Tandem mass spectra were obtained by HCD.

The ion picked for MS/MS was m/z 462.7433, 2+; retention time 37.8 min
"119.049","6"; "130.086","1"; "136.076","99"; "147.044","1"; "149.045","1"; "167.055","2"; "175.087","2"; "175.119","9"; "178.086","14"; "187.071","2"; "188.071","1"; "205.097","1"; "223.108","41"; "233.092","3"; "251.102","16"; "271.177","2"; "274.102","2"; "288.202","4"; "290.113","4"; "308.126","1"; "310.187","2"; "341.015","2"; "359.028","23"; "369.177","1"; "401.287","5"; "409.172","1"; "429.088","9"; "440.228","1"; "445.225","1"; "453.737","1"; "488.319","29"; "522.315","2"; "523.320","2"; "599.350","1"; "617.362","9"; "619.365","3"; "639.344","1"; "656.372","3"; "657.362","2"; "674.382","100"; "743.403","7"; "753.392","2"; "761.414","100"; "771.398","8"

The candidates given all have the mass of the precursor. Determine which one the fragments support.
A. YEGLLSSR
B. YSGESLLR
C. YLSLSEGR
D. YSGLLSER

Final answer: B, YSGESLLR.

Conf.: 99%
Fragment annotation:
mz,ion
136.076,imm(Y)
175.119,y1
187.071,internal GE
223.108,a2
233.092,b2-H2O
251.102,b2
271.177,y2-NH3
274.102,internal SGE
288.202,y2
290.113,b3-H2O
308.126,b3
401.287,y3
453.737,precursor-H2O(2+)
488.319,y4
599.350,y5-H2O
617.362,y5
656.372,y6-H2O
657.362,y6-NH3
674.382,y6
743.403,y7-H2O
761.414,y7